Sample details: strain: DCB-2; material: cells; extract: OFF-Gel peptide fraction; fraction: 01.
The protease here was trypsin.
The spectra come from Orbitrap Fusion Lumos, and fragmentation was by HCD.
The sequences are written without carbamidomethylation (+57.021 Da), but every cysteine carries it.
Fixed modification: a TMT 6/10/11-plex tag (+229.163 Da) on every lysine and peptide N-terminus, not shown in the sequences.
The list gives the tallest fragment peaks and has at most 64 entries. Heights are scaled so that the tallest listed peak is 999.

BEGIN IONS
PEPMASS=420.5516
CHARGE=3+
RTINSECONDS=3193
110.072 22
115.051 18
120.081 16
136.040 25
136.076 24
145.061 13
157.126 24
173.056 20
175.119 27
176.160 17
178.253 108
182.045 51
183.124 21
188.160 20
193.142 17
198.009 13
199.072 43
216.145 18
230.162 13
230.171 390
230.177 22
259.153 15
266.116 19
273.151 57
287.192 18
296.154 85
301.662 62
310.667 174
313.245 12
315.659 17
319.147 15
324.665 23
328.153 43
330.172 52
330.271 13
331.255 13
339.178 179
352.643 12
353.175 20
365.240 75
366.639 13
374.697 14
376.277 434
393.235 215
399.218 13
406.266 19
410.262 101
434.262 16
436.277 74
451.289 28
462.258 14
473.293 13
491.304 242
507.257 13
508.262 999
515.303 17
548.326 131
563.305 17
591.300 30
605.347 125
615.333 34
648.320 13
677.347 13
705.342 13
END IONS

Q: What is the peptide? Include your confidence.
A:
* YDM[Oxidation]GGDK, 99%

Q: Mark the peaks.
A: 115.051 internal-GG, 136.076 imm(Y), 145.061 internal-GD-28, 173.056 internal-GD, 230.171 intact tag, 365.240 a1, 376.277 y1, 393.235 b1, 399.218 p-64^3+, 473.293 y2-18, 491.304 y2, 508.262 b2, 548.326 y3, 591.300 b3-64, 605.347 y4, 648.320 b4-64, 705.342 b5-64

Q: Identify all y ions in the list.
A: y1, y2, y3 and y4.